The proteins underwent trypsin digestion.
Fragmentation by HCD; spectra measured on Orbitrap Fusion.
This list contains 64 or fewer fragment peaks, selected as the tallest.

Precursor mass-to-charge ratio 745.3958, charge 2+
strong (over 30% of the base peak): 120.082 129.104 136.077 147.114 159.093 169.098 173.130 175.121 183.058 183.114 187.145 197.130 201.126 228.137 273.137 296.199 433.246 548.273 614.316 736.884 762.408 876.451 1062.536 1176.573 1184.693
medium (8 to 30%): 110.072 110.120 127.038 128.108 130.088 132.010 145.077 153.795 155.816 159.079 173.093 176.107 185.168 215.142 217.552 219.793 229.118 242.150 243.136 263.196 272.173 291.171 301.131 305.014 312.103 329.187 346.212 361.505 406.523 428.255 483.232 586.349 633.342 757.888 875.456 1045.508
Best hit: VTINWNTLDSAQK
P(correct): 99%
Chemical formula: C65H104N18O22; Error: +13.3 ppm; Share of listed intensity explained: 58%; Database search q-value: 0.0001
Peak labels: 147.114 [y1], 346.212 [y3], 433.246 [y4], 548.273 [y5], 762.408 [y7], 876.451 [y8], 1062.536 [y9], 1176.573 [y10], 201.126 [b2], 428.255 [b4], 129.104 [y1-H2O], 130.088 [y1-NH3], 329.187 [y3-NH3], 1045.508 [y9-NH3], 183.114 [b2-H2O], 296.199 [b3-H2O], 173.130 [a2], 736.884 [precursor-NH3(2+)], 159.079 [SA internal], 187.145 [TI-CO internal], 197.130 [TI-H2O internal], 215.142 [TI internal], 228.137 [IN internal], 273.137 [NW-CO internal], 301.131 [NW internal], 159.093 [imm. W]